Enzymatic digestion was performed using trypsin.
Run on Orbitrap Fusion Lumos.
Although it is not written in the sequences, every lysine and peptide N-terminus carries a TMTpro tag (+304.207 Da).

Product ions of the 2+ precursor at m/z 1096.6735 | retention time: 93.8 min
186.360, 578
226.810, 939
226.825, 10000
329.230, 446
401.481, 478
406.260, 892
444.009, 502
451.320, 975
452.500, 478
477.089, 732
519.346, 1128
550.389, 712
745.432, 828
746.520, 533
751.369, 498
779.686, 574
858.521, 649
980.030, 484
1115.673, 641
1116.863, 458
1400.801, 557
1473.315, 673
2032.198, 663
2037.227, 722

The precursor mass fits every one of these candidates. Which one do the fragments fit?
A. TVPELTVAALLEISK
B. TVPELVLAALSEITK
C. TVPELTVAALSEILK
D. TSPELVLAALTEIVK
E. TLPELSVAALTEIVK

E, namely TLPELSVAALTEIVK.

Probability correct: 0.99
Annotation:
451.320	y1
550.389	y2
406.260	b1
519.346	b2
745.432	b4
858.521	b5
1115.673	b8